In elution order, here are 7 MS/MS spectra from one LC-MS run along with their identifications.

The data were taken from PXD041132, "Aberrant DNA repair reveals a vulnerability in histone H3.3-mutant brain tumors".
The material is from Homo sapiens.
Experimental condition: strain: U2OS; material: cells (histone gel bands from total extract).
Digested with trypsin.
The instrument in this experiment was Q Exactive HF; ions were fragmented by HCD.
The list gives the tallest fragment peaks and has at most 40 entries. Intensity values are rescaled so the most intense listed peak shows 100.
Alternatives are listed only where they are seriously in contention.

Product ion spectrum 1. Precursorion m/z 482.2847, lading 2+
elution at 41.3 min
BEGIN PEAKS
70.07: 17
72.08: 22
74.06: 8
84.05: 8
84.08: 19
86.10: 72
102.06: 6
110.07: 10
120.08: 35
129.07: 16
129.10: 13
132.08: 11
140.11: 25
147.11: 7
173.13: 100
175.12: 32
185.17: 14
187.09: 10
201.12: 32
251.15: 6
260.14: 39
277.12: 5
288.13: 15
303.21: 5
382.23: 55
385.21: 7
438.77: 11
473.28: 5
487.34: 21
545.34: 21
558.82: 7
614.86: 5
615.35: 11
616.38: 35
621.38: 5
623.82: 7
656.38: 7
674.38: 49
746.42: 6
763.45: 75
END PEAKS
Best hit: SLFEK[Propionyl]KR
Posterior probability: 85%
Also possible: SLFEKK[Propionyl]R (5%)
Same sequence; the site is what is uncertain.
Backbone bonds with an ion: 6 of 6 | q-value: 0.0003 | Protein match: Matrin-3 (MATR3, P43243)
Peak identities (first sequence): y1 at 175.12 | y2 at 303.21 | y3 at 487.34 | y4 at 616.38 | y5 at 763.45 | y5++ at 382.23 | y6++ at 438.77 | b2 at 201.12 | y5-NH3 at 746.42 | a2 at 173.13 | parent-H2O++ at 473.28 | int FE at 277.12 | immonium E-H2O at 84.05 | immonium K-NH3 at 84.08 | immonium L/I at 86.10 | immonium E at 102.06 | immonium F at 120.08

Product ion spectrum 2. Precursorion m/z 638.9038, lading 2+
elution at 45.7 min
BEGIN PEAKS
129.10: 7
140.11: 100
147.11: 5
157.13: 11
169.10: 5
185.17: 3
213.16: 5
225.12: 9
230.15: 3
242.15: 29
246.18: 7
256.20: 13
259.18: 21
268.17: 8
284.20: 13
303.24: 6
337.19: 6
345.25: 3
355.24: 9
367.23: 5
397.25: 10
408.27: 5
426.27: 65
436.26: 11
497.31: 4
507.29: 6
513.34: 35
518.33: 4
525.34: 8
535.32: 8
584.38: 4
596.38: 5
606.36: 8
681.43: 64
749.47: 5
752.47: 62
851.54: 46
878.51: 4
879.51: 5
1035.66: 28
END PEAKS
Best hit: GK[Propionyl]K[Propionyl]VAPAPAVVK
Posterior probability: 90%
Also possible: none in contention
Backbone bonds with an ion: 9 of 11 | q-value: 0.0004 | Protein match: Large ribosomal subunit protein eL8 (RPL7A, P62424)
Peak identities: y1 at 147.11 | y2 at 246.18 | y3 at 345.25 | y5 at 513.34 | y6 at 584.38 | y7 at 681.43 | y8 at 752.47 | y9 at 851.54 | y10 at 1035.66 | y10++ at 518.33 | b2 at 242.15 | b3 at 426.27 | b4 at 525.34 | b5 at 596.38 | y1-H2O at 129.10 | b2-NH3 at 225.12 | int AP at 169.10 | int K[Propionyl]V-CO at 256.20 | int VAP at 268.17 | int K[Propionyl]V at 284.20 | int APAP at 337.19 | int K[Propionyl]VA at 355.24 | int PAVV at 367.23 | int PAPAV at 436.26 | int PAPAVV at 535.32

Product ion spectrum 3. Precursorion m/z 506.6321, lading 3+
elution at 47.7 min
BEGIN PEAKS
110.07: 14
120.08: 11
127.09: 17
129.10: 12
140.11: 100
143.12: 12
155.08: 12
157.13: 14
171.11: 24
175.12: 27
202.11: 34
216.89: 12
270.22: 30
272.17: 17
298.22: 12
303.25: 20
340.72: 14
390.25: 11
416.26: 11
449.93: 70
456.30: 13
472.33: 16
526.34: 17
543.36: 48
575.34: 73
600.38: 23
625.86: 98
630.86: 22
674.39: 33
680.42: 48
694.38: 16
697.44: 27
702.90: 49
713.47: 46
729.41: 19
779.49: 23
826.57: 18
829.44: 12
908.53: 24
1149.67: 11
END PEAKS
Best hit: LGPTGK[Propionyl]EVHALK[Propionyl]R
Posterior probability: 85%
Also possible: other (15%)
Backbone bonds with an ion: 10 of 12 | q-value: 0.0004 | Protein match: Ankyrin repeat domain-containing protein 54 (ANKRD54, Q6NXT1)
Peak identities: y1 at 175.12 | y3 at 472.33 | y4 at 543.36 | y5 at 680.42 | y5++ at 340.72 | y6 at 779.49 | y6++ at 390.25 | y7 at 908.53 | y9 at 1149.67 | y9++ at 575.34 | y10++ at 625.86 | y11++ at 674.39 | y11+++ at 449.93 | y12++ at 702.90 | b2 at 171.11 | y4-NH3 at 526.34 | a2 at 143.12 | int GP-CO at 127.09 | int GP at 155.08 | int LK[Propionyl]-CO at 270.22 | int LK[Propionyl] at 298.22 | immonium H at 110.07

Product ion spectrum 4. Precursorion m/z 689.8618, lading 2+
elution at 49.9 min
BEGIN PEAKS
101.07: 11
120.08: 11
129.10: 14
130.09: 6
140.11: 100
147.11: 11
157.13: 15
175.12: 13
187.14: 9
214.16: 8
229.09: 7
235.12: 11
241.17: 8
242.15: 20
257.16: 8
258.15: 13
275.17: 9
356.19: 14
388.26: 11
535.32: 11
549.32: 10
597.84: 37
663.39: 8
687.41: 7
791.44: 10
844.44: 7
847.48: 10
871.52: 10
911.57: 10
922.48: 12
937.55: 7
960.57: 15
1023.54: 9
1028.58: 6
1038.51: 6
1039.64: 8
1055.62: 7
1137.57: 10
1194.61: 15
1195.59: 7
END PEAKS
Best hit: K[Propionyl]GNTMQQFLQK
Posterior probability: 90%
Also possible: none in contention
Backbone bonds with an ion: 10 of 10 | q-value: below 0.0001 | Protein match: Protein FAM50A (FAM50A, Q14320)
Peak identities: y1 at 147.11 | y2 at 275.17 | y3 at 388.26 | y4 at 535.32 | y5 at 663.39 | y6 at 791.44 | y7 at 922.48 | y8 at 1023.54 | y9 at 1137.57 | y10 at 1194.61 | b2 at 242.15 | b3 at 356.19 | y1-H2O at 129.10 | y1-NH3 at 130.09 | y2-H2O at 257.16 | y2-NH3 at 258.15 | a1 at 157.13 | a2 at 214.16 | immonium Q at 101.07 | immonium F at 120.08

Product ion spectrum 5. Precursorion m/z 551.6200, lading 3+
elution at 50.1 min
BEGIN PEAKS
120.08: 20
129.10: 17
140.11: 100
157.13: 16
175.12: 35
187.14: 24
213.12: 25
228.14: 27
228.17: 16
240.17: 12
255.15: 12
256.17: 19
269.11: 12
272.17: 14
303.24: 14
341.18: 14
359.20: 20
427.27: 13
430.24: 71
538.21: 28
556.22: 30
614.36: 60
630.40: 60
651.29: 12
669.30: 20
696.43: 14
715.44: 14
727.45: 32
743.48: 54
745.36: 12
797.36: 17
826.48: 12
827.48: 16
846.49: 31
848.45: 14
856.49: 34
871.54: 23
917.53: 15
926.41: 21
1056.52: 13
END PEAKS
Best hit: HMEASLQELK[Propionyl]ASPR
Posterior probability: 90%
Also possible: none in contention
Backbone bonds with an ion: 10 of 13 | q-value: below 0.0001 | Protein match: Insulin-like growth factor-binding protein 5 (IGFBP5, P24593)
Peak identities: y1 at 175.12 | y2 at 272.17 | y3 at 359.20 | y4 at 430.24 | y5 at 614.36 | y6 at 727.45 | y7 at 856.49 | b2 at 269.11 | b5 at 556.22 | b6 at 669.30 | b7 at 797.36 | b8 at 926.41 | y2-NH3 at 255.15 | b5-H2O at 538.21 | b6-H2O at 651.29 | int K[Propionyl]A-CO at 228.17 | int K[Propionyl]A at 256.17

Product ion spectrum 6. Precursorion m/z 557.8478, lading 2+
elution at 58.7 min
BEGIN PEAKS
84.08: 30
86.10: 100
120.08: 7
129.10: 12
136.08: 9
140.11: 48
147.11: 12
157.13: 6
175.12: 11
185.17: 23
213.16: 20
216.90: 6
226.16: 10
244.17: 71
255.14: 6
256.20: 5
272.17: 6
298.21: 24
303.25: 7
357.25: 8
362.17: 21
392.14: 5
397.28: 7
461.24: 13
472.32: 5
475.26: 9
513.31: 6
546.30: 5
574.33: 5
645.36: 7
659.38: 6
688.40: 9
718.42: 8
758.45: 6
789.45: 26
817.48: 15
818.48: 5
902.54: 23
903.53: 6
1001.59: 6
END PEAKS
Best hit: IK[Propionyl]VDFVIPK
Posterior probability: 85%
Also possible: other (15%)
Backbone bonds with an ion: 6 of 8 | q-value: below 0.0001 | Protein match: Cold shock domain-containing protein E1 (CSDE1, O75534)
Peak identities: y1 at 147.11 | y2 at 244.17 | y3 at 357.25 | y6 at 718.42 | y7 at 817.48 | b2 at 298.21 | b3 at 397.28 | b5 at 659.38 | b6 at 758.45 | y1-H2O at 129.10 | y2-H2O at 226.16 | int VI-CO at 185.17 | int VI at 213.16 | int VDF at 362.17 | int VDFV at 461.24 | int DFVI at 475.26 | int K[Propionyl]VDF at 546.30 | immonium K-NH3 at 84.08 | immonium L/I at 86.10 | immonium F at 120.08

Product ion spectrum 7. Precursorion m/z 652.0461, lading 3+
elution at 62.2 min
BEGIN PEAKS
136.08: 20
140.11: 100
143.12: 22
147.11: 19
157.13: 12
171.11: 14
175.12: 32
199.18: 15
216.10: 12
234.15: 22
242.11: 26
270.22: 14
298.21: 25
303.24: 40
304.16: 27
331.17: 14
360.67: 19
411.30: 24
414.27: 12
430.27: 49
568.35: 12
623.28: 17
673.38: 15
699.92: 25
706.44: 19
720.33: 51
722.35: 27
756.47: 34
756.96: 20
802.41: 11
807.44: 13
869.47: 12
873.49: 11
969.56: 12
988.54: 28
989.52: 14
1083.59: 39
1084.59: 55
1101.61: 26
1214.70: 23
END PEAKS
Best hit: GGTNIIK[Propionyl]LIDTVKDPVSK
Posterior probability: 90%
Also possible: none in contention
Backbone bonds with an ion: 11 of 17 | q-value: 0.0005 | Protein match: Casein kinase II subunit alpha' (CSNK2A2, P19784)
Peak identities: y1 at 147.11 | y2 at 234.15 | y4 at 430.27 | y6 at 673.38 | y8 at 873.49 | y9 at 988.54 | y10 at 1101.61 | y11 at 1214.70 | y12++ at 699.92 | y13++ at 756.47 | b3 at 216.10 | y10-H2O at 1083.59 | y10-NH3 at 1084.59 | int IIK[Propionyl] at 411.30